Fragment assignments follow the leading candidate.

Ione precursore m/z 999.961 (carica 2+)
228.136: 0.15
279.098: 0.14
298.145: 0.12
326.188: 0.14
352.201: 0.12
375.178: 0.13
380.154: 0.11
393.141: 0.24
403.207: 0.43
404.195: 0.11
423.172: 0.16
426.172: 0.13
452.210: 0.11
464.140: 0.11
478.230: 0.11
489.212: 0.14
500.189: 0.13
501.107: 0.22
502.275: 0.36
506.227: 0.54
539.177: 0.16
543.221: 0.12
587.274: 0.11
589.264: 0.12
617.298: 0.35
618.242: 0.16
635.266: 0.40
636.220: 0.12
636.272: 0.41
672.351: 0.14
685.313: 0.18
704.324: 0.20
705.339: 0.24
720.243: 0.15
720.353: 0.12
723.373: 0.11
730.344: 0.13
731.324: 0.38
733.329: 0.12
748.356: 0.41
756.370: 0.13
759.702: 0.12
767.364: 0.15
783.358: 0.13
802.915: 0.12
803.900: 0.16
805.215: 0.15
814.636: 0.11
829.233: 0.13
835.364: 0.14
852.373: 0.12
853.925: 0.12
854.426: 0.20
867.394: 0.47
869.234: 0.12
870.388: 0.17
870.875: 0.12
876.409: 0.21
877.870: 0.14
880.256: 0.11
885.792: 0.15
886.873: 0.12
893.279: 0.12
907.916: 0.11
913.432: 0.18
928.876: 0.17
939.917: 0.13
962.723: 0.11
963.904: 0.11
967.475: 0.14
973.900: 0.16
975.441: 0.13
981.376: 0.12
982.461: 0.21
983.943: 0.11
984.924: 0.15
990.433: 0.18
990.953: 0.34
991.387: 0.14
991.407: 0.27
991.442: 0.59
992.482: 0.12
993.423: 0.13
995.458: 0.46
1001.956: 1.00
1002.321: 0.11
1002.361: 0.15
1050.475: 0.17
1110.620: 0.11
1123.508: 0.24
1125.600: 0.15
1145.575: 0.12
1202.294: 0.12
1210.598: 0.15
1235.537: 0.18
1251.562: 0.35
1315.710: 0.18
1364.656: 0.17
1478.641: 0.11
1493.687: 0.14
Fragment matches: precursor-NH3^2 = 991.442, b4 = 506.227, y7 = 867.394, y8 = 995.458, y3 = 403.207, b6 = 748.356, b5 = 635.266, b6-NH3 = 731.324, y4 = 502.275, y10 = 1251.562, y5 = 617.298, precursor-H2O^2 = 990.953, y9 = 1123.508, b3 = 393.141, b7 = 876.409, y6 = 704.324, y11 = 1364.656, y13^2 = 803.900, b5-NH3 = 618.242, y12 = 1493.687, b2 = 279.098, b6-H2O = 730.344, a6 = 720.353, a4 = 478.230
Matches:
1) YDNIEIQQQYSDVNNR (prob. 0.99)
PTMs: none
Elemental formula: C84H127N25O32
Calculated monoisotopic mass: 1997.9079 Da
Backbone bonds with an ion: 12 of 15
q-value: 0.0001
Source protein: Spectrin beta chain, non-erythrocytic 1 (SPTBN1, Q01082)
Residues: 9-24
Cleavage: one end was not made by the enzyme
Order not shown by the fragments: Y1-D2, N14-R16

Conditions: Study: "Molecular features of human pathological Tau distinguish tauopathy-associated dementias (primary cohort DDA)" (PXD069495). The specimen is from Homo sapiens. Conditions of this sample: material: cerebral cortex; clinical group: Alzheimer disease; extract: sarkosyl-insoluble fraction. enzyme=trypsin. The spectra were recorded on timsTOF Pro.